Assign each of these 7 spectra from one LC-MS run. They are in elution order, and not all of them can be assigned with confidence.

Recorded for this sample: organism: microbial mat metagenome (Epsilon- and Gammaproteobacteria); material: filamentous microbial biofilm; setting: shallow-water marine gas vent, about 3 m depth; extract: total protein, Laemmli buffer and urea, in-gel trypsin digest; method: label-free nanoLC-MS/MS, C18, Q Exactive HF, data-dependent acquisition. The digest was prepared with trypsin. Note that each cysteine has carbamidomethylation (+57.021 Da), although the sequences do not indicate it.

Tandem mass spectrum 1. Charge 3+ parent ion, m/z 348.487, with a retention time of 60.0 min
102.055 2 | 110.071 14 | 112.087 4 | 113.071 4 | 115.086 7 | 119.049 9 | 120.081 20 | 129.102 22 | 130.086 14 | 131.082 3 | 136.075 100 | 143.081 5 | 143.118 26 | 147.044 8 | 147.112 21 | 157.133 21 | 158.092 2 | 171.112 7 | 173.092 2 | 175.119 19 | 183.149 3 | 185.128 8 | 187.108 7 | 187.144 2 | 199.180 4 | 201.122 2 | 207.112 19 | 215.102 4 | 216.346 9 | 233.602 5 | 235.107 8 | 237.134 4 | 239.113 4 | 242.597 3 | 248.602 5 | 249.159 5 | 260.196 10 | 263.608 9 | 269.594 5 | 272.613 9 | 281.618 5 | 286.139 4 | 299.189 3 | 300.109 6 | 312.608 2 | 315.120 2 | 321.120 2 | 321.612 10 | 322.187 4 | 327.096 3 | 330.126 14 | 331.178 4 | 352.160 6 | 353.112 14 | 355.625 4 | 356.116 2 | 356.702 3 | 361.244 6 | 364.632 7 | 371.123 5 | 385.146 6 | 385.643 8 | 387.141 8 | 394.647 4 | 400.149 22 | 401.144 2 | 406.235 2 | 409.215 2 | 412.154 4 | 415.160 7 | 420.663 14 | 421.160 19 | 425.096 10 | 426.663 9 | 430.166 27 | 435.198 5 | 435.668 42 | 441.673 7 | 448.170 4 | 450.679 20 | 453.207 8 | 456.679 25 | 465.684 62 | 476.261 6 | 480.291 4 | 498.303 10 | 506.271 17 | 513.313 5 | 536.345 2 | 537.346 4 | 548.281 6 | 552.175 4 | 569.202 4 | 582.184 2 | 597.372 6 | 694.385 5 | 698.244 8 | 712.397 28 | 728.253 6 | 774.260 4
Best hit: LAAEDPSFR with a calcium ion in place of two protons (+37.947 Da) (unlocalised)
Conf.: 0.90
Runners-up: none
Marked peaks: E immonium 102.06 | R-NH3 immonium 112.09 | F immonium 120.08 | a2 157.13 | y1-NH3 158.09 | y1 175.12 | b2 185.13 | y5-H2O++ 321.12 | y5-NH3++ 321.61 | y2 322.19 | y5++ 330.13 | y6-H2O++ 385.64 | y6++ 394.65 | y3 409.22 | y7-H2O++ 421.16 | AAED(+37.95) internal 425.10 | y7++ 430.17 | y8-H2O++ 456.68 | y8++ 465.68 | y4 506.27

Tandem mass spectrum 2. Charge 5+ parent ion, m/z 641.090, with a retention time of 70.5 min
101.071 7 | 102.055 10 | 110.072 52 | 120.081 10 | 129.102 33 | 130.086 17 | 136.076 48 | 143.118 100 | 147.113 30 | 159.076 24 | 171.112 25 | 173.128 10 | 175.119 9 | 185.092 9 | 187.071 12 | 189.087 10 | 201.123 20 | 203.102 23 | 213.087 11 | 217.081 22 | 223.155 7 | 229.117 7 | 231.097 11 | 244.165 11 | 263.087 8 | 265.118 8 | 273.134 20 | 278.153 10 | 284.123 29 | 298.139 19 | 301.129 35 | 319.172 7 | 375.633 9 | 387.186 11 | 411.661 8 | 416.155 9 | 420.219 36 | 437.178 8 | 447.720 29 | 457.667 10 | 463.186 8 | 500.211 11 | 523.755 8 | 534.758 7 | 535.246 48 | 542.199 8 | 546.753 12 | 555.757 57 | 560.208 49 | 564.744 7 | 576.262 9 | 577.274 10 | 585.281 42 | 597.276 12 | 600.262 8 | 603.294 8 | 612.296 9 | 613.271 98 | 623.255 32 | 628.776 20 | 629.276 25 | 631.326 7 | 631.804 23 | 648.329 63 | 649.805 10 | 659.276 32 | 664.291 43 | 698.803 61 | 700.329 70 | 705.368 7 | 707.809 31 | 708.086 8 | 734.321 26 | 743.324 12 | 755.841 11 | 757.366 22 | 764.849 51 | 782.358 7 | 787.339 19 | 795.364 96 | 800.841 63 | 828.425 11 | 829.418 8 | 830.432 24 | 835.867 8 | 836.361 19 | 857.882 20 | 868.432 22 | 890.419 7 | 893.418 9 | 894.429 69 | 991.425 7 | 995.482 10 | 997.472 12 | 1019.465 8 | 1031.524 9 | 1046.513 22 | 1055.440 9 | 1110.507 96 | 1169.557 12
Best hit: HYDSGVQFGHAGASAN(+0.98)AESETAEYKNNAM(+15.99)K
Conf.: 0.50
Runners-up: HYDSGVQFGHAGASANAESETAEYKNNAM(+15.99)K selected as M+1 (confidence 0.35); another sequence or form (confidence 0.15)
The 1 Da shift has two readings: isotope or deamidation.
Marked peaks (first sequence): Q immonium 101.07 | E immonium 102.06 | H immonium 110.07 | F immonium 120.08 | y1-H2O 129.10 | y1-NH3 130.09 | Y immonium 136.08 | y1 147.11 | a2 273.13 | b2 301.13 | b3 416.16 | EYKN internal 535.25 | b5-H2O 542.20 | b5 560.21 | b10++ 564.74 | b11++ 600.26 | b12++ 628.78 | b12++ iso1 629.28 | b6 659.28 | b13++ 664.29 | b14-H2O++ 698.80 | b14++ 707.81 | b15-H2O++ 734.32 | b15++ 743.32 | b7 787.34 | b16++ 800.84 | b17++ 836.36 | b9 991.43

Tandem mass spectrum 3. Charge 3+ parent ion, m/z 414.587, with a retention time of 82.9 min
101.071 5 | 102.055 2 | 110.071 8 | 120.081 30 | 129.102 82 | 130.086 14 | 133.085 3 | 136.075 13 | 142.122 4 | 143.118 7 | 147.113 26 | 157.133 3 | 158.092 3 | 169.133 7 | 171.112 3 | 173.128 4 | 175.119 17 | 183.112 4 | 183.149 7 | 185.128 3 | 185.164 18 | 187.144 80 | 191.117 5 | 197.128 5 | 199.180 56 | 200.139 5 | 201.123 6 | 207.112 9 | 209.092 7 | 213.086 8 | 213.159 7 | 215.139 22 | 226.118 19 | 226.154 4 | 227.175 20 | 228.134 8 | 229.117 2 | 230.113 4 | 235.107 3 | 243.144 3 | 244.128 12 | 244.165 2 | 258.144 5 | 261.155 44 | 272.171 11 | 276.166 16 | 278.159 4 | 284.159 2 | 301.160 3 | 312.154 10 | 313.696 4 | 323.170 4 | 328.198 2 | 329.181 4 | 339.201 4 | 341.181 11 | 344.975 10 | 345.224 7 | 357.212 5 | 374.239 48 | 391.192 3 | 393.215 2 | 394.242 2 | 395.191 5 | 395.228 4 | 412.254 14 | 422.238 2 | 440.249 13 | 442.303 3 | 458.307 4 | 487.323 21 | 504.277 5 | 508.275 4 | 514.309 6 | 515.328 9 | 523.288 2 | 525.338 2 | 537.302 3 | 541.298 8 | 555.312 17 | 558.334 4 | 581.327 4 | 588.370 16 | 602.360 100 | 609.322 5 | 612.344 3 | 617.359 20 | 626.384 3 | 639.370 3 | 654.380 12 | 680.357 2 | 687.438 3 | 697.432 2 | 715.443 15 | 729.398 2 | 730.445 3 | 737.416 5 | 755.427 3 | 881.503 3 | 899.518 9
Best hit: no reliable match

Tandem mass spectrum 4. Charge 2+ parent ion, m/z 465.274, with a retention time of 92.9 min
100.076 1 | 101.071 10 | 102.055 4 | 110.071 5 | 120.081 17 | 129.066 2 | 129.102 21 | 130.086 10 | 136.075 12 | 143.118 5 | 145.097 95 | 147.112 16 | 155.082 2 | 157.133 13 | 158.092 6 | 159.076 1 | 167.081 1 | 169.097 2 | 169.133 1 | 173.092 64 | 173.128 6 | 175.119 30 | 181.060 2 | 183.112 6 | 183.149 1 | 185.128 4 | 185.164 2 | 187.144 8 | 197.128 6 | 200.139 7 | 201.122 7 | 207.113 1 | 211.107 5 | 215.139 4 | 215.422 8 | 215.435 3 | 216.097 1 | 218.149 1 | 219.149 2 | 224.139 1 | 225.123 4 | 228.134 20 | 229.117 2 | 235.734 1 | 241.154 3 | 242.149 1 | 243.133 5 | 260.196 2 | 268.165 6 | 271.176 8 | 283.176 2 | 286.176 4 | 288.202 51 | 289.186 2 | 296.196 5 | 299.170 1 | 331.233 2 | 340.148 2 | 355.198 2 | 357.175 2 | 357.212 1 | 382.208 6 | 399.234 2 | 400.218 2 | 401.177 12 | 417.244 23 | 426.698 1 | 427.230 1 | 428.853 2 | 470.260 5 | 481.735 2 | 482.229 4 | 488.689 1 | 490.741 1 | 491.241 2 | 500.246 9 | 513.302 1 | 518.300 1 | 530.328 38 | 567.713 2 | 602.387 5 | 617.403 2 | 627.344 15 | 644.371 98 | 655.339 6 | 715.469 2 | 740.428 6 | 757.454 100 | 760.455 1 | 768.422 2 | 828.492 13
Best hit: TALNIE(+14.02)VR
Conf.: 0.55
Runners-up: another sequence or form (confidence 0.45)
Marked peaks: a2 145.10 | b2-H2O 155.08 | AL-CO internal 157.13 | y1-NH3 158.09 | b2 173.09 | y1 175.12 | AL internal 185.13 | LN-CO internal 200.14 | E(+14.02)V-CO internal 215.14 | E(+14.02)V-H2O internal 225.12 | LN internal 228.13 | E(+14.02)V internal 243.13 | b3-H2O 268.17 | b3 286.18 | ALN internal 299.17 | b4-H2O 382.21 | y3-H2O 399.23 | b4 400.22 | y3 417.24 | NIE(+14.02)V internal 470.26 | b5 513.30 | y4 530.33 | y5-NH3 627.34 | y5 644.37 | y6-NH3 740.43 | y6 757.45 | y7 828.49

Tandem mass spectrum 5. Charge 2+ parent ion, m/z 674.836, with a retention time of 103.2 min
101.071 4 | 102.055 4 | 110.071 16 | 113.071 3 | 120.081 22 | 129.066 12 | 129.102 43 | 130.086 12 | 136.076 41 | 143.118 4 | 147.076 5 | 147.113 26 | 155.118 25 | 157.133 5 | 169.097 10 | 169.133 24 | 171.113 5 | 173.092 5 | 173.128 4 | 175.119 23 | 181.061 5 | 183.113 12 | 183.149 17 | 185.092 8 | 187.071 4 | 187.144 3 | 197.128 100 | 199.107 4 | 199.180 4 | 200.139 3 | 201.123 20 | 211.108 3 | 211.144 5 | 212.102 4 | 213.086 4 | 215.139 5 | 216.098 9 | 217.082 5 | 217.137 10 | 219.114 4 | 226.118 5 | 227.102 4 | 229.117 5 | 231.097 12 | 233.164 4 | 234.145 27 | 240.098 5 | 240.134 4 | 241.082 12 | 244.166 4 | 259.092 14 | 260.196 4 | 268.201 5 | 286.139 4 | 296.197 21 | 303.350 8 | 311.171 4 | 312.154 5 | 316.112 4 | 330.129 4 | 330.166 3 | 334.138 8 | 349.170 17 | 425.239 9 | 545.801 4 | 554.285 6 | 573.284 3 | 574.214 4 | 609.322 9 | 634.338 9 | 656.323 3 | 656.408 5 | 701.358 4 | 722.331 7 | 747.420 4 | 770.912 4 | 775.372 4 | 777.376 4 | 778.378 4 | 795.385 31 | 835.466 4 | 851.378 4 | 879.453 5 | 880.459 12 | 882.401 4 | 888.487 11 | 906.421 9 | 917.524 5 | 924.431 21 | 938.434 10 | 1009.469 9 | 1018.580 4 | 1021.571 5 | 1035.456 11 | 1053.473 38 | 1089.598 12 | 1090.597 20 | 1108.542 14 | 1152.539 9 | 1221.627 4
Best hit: (+26.02)-LGVEEGEFIDSK
Conf.: 0.85
Runners-up: another sequence or form (confidence 0.15)
Calculated monoisotopic mass: 1347.6558 Da
Marked peaks: E immonium 102.06 | F immonium 120.08 | y1-H2O 129.10 | y1-NH3 130.09 | y1 147.11 | a2 169.13 | b2 197.13 | y2 234.15 | a3 268.20 | GVE internal 286.14 | b3 296.20 | EEG internal 316.11 | GEF internal 334.14 | y3 349.17 | b4 425.24 | b5 554.29 | y5 609.32 | b7-H2O 722.33 | y7-H2O 777.38 | y7 795.39 | y8-H2O 906.42 | y8 924.43 | y9-H2O 1035.46 | y9 1053.47 | y10 1152.54

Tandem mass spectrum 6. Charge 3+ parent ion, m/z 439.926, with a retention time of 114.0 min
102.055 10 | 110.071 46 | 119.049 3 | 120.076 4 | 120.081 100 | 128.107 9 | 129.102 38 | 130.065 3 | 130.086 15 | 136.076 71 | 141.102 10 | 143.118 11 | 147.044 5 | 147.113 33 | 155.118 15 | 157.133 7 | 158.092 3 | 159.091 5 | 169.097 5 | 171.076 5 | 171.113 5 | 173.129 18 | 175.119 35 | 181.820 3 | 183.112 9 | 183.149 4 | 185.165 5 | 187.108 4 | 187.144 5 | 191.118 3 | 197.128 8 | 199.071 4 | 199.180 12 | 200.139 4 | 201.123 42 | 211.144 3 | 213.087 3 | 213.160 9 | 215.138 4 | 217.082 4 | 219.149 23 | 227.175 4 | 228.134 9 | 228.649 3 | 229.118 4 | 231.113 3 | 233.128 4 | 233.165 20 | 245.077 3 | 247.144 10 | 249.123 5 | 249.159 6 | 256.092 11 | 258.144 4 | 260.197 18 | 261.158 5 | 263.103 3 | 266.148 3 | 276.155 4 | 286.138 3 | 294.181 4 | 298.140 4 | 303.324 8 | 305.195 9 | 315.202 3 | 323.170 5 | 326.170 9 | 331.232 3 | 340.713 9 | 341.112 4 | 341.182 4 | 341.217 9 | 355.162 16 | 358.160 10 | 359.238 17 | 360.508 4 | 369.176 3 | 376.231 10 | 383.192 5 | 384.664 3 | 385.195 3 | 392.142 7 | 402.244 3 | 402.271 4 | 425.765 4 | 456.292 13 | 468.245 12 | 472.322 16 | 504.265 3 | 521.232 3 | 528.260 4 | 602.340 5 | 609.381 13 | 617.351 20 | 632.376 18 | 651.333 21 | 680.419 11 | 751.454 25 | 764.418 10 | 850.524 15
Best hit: (+26.02)-VGDGIVAAHIIAR
Conf.: 0.45
Runners-up: (+26.02)-VGDGLVAAHIIAR (confidence 0.45)
Mass alone cannot separate the I and L versions.
Marked peaks (first sequence): H immonium 110.07 | a2 155.12 | y1-NH3 158.09 | y1 175.12 | b2 183.11 | DGI internal 286.14 | b3 298.14 | y5++ 305.20 | y6++ 340.71 | GIVA internal 341.22 | b4 355.16 | y3 359.24 | y7++ 376.23 | y8++ 425.77 | b5 468.25 | y4 472.32 | y5 609.38 | y6 680.42 | y7 751.45 | y8 850.52

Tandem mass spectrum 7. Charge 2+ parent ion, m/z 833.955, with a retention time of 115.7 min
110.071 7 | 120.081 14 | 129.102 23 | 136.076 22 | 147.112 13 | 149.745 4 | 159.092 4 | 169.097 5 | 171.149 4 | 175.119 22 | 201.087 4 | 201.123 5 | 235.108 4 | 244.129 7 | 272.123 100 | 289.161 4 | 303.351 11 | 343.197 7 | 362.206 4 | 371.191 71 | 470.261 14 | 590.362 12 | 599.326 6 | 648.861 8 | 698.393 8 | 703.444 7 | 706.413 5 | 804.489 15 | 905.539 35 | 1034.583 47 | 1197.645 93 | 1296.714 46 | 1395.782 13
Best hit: DGVVVYT(+27.99)TTISSLKR
Conf.: 0.90
Runners-up: none
Calculated monoisotopic mass: 1665.8938 Da
Marked peaks: Y immonium 136.08 | y1 175.12 | IS internal 201.12 | a3 244.13 | b3 272.12 | a4 343.20 | VVY internal 362.21 | b4 371.19 | b5 470.26 | y5 590.36 | y10++ 599.33 | y11++ 648.86 | y12++ 698.39 | y6 703.44 | y7 804.49 | y8 905.54 | y9 1034.58 | y10 1197.65 | y11 1296.71 | y12 1395.78